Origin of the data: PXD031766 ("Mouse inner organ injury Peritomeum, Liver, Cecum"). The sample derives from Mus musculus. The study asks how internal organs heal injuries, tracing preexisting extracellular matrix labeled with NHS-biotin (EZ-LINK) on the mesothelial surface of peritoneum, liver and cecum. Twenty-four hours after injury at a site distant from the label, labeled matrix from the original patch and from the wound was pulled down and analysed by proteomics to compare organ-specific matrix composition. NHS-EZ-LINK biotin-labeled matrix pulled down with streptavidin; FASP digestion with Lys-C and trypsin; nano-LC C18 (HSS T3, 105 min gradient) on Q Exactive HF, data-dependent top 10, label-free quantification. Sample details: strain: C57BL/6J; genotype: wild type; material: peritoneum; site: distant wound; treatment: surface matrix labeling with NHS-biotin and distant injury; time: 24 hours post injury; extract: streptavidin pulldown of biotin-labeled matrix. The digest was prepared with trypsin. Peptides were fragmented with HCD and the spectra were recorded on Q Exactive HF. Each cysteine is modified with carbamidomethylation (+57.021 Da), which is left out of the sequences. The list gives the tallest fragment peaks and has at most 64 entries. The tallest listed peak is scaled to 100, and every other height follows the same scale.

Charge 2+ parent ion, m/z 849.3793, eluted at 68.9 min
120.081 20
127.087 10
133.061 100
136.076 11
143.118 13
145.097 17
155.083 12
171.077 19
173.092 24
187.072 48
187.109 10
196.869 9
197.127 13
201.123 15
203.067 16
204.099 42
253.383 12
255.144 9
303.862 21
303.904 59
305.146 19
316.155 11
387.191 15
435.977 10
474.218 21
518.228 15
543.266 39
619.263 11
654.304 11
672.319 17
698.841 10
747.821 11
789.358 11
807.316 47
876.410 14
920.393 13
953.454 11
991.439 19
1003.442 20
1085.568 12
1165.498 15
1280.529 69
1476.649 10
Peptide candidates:
#1 TGLDSPTGFDSSDITAN 99%
Modifications: none; Molecular formula: C70H108N18O31; Calculated mass: 1696.7428 Da; Explained intensity: 55%; Protein: Fibronectin (Fn1, P11276); Protein's organism: Mus musculus; Order not fixed by the main ion series: T1-D4, P6-T7, G8-F9
What each peak is:
- y1, 133.061
- y2, 204.099
- y3, 305.146
- b4, 387.191
- b5, 474.218
- b7, 672.319
- b9, 876.410
- b10, 991.439
- b12, 1165.498
- b13, 1280.529
- y2-NH3, 187.072
- b7-H2O, 654.304
- b15-H2O, 1476.649
- int. TA-CO, 145.097
- int. TA-H2O, 155.083
- int. TA, 173.092
- int. DS, 203.067
- int. PTGFD, 518.228
- immonium F, 120.081